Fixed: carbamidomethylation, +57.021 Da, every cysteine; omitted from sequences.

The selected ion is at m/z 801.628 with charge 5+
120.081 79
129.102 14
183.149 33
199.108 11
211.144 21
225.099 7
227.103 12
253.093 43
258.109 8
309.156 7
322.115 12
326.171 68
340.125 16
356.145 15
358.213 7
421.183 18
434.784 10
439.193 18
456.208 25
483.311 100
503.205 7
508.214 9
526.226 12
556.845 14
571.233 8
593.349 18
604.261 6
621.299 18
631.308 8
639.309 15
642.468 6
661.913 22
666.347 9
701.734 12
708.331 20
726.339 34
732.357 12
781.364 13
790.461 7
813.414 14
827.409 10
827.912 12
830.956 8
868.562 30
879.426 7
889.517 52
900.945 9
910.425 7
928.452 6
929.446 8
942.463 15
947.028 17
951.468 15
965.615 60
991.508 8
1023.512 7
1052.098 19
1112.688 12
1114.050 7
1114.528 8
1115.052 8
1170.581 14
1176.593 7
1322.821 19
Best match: DHSVSLSPSLFKPEEFTPLDPTQEPIFPPELLRLK
Match confidence: 0.99
Modified residues: none
Formula: C186H287N43O55
Explained intensity: 89%
Backbone bonds with an ion: 20 of 34
Protein: Xanthine dehydrogenase/oxidase (XDH, P47989)
Position in protein: 186-220
Organism: Homo sapiens
Precursor neutral mass: 4003.104 Da
Order taken from the database: D1-H2, P8-S9, K12-E15, P18-L19, P21-T22, Q23-E24, P25-I26, P29-E30, L31-K35
Annotation: 120.081 is Imm-F, 129.102 is y1-18, 183.149 is int. PL-28, 199.108 is int. TP, 211.144 is int. PL, 225.099 is a2, 227.103 is int. PE, 253.093 is b2, 258.109 is int. QE, 322.115 is b3-18, 326.171 is int. PLD, 340.125 is b3, 356.145 is int. PEE, 358.213 is int. PIF, 421.183 is b4-18, 434.784 is y7(2+), 439.193 is b4, 456.208 is int. PTQE, 483.311 is y8(2+), 508.214 is b5-18, 526.226 is b5, 556.845 is y9(2+), 593.349 is y15(3+), 604.261 is int. PEEFT, 621.299 is b6-18, 639.309 is b6, 642.468 is y5, 661.913 is y11(2+), 666.347 is int. PTQEPI, 701.734 is y18(3+), 708.331 is b7-18, 726.339 is b7, 790.461 is y13(2+), 827.409 is b15(2+), 827.912 is b15(2+) isotope, 868.562 is y7, 889.517 is y15(2+), 900.945 is b16(2+), 910.425 is b9, 942.463 is b17-18(2+), 947.028 is y16(2+), 951.468 is b17(2+), 965.615 is y8, 1023.512 is b10, 1052.098 is y18(2+), 1112.688 is y9, 1114.050 is b20(2+), 1170.581 is b11, 1322.821 is y11

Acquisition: Taxon: Homo sapiens. Experimental condition: method: Q Exactive, LC-MS/MS. The digesting enzyme was trypsin. Fragmentation was carried out by HCD.